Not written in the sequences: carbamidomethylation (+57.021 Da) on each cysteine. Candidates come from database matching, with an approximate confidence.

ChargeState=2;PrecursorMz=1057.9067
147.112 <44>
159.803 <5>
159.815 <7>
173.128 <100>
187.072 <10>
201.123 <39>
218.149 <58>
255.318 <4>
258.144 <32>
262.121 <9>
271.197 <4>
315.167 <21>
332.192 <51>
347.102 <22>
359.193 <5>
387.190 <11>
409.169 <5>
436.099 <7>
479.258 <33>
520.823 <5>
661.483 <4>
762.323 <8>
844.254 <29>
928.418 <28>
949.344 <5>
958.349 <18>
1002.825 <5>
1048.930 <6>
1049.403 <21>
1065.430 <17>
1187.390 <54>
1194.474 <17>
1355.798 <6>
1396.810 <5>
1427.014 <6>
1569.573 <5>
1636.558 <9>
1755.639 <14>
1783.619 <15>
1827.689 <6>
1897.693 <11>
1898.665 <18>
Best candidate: SLGECCDVEDSTTCFNAK, carrying a sodium ion in place of a proton (+21.982 Da) at an undetermined site, probability 90%
Protein: Vitamin D-binding protein (GC, P02774)
Location: 371-388
Measured neutral mass: 2113.799 Da
Fragment ions:
173.13: a2
218.15: y2
1187.39: b10
332.19: y3
147.11: y1
201.12: b2
479.26: y4
258.14: b3
928.42: y8
347.10: GEC internal
1049.40: parent-NH3²⁺
315.17: y3-NH3
1194.47: y10
1065.43: y9
1783.62: b15
387.19: b4
187.07: GE internal
1636.56: b14
949.34: y16-NH3²⁺
359.19: a4

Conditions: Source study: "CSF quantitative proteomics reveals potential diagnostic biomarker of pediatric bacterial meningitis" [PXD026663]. Origin (species): Homo sapiens. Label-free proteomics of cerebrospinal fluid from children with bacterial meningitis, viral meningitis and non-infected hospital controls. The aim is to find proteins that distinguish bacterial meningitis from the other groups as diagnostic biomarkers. The sample: material: cerebrospinal fluid. Cleavage enzyme: trypsin. Instrument = Q Exactive. The peak lists were processed by MaxQuant, which moves fragments of known charge to their 1+ m/z.